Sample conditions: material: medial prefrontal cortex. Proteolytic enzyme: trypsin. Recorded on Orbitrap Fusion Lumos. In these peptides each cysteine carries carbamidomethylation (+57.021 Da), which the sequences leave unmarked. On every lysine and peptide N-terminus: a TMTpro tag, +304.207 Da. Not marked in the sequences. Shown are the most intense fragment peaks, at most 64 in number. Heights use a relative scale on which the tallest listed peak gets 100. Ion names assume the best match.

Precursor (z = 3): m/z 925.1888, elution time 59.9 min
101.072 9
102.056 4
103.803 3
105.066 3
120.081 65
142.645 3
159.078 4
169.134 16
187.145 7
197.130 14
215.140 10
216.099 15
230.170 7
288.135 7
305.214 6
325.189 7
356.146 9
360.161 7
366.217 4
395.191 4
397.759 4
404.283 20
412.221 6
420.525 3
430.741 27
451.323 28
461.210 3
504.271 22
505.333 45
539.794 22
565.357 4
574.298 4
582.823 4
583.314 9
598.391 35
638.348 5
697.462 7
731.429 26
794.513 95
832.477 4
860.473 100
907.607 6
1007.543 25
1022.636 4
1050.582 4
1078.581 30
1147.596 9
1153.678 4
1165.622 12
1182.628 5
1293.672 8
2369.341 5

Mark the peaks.
immonium Q = 101.072; immonium E = 102.056; immonium F = 120.081; AS internal = 159.078; PV-CO internal = 169.134; IT-CO internal = 187.145; PV internal = 197.130; IT internal = 215.140; SQ internal = 216.099; tag ion = 305.214; PEE internal = 356.146; LMD internal = 360.161; y4(2+) = 397.759; b1 = 404.283; y1 = 451.323; TLMD internal = 461.210; b2 = 505.333; y2 = 598.391; y3 = 697.462; b4 = 731.429; y4 = 794.513; a5 = 832.477; b5 = 860.473; y5 = 907.607; b6 = 1007.543; y6 = 1022.636; a7 = 1050.582; b7 = 1078.581; b8-H2O = 1147.596; y7 = 1153.678; b8 = 1165.622; b9 = 1293.672

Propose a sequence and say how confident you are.
VTPEEFASQITLMDIPVFK - 0.99

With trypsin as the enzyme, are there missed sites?
None present.